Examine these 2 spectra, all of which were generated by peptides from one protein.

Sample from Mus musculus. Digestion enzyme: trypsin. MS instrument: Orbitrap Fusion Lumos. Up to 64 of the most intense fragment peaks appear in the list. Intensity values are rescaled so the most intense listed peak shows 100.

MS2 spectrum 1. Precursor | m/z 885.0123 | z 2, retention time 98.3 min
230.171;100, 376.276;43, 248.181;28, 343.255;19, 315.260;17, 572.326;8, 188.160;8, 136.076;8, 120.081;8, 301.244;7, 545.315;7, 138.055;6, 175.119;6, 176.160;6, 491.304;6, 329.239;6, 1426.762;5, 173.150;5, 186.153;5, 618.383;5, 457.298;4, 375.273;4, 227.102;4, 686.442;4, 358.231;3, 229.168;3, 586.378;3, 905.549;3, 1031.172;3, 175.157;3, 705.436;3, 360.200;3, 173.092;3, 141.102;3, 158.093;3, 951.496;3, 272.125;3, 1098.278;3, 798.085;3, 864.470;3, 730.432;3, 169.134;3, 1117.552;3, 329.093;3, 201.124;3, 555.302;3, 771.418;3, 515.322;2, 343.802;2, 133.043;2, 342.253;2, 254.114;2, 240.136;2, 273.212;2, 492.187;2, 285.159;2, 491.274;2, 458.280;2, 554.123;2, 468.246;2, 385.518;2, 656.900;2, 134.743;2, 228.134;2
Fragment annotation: y1 = 376.276; y2 = 491.304; y4 = 705.436; y6 = 905.549; y11 = 1426.762; b1 = 343.255; b6 = 864.470; b7 = 951.496; y3-H2O = 586.378; a1 = 315.260; PSS-H2O internal = 254.114; PSS internal = 272.125; imm. Y = 136.076; cleaved tag = 230.171
Shortlist:
* (tmt)-LPSSYSSLTLDK(tmt) (secure)

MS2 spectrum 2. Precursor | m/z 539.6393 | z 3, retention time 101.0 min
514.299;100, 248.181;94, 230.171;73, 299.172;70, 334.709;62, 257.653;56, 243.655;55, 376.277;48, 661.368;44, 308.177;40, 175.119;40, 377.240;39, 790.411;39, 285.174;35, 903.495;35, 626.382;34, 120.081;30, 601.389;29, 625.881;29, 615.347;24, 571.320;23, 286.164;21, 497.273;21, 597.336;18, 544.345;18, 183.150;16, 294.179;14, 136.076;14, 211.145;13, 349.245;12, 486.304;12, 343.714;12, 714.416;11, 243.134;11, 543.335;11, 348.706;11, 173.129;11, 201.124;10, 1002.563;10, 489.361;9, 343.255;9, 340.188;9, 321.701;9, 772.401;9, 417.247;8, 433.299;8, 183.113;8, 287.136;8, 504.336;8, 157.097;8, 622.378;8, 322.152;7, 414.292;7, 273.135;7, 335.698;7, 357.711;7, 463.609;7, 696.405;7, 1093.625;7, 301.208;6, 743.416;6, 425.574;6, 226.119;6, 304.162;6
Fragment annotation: y1 = 175.119; y2 = 304.162; y3 = 417.247; y5 = 661.368; y6 = 790.411; y7 = 903.495; y8 = 1002.563; b1 = 377.240; b2 = 514.299; b2++ = 257.653; b3 = 615.347; b3++ = 308.177; b4 = 714.416; b4++ = 357.711; y2-NH3 = 287.136; y4-NH3 = 497.273; y6-H2O = 772.401; b3-H2O = 597.336; b3-H2O++ = 299.172; b4-H2O = 696.405; b4-H2O++ = 348.706; a1 = 349.245; a2 = 486.304; TV-CO internal = 173.129; TV-H2O internal = 183.113; PL-CO internal = 183.150; TV internal = 201.124; PL internal = 211.145; IE internal = 243.134; PLE internal = 340.188; imm. F = 120.081; cleaved tag = 230.171
Shortlist:
* (tmt)-FHTVIEFPLER (secure)

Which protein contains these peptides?
Rho GTPase-activating protein 32 (Arhgap32, Q811P8).